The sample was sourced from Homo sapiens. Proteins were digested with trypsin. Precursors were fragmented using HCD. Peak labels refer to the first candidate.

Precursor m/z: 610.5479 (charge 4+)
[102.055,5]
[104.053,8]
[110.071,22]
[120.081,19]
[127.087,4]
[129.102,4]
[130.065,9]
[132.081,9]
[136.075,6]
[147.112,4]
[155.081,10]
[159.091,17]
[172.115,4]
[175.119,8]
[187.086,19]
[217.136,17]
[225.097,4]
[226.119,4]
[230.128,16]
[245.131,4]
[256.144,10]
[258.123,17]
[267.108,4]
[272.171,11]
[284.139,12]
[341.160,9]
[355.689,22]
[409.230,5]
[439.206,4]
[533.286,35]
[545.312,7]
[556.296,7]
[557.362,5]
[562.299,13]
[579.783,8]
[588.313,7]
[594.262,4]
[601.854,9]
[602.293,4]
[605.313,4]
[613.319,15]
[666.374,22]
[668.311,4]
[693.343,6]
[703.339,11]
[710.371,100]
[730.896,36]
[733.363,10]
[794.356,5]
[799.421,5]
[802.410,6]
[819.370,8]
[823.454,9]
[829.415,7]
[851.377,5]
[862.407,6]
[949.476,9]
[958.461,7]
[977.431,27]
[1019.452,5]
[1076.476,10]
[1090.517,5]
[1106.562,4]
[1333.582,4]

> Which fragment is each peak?
175.119: y1; 272.171: y2; 409.230: y3; 556.296: y4; 613.319: y5; 710.371: y6; 355.689: y6++; 823.454: y7; 258.123: b2; 794.356: b8; 851.377: b9; 1333.582: b14; 693.343: y6-NH3; 230.128: a2; 127.087: internal GP-CO; 155.081: internal GP; 226.119: internal PQ; 256.144: internal PW-CO; 267.108: internal EH; 284.139: internal PW; 341.160: internal GPW; 439.206: internal PGFH; 102.055: imm E; 110.071: imm H; 120.081: imm F; 159.091: imm W

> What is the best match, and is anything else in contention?
  AWAAEHGAGPQAEGPWLPGFHPR	confident

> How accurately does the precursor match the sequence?
With a calculated m/z of 610.5490, the error comes to -1.8 ppm.

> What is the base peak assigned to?
You are looking at y6 at m/z 710.371, which corresponds to the last 6 residues (PGFHPR), charge 1+.

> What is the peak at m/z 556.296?
It is y4 at m/z 556.296: the last 4 residues (FHPR), charge 1+.

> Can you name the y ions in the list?
y1, y2, y3, y4, y5, y6 and y7.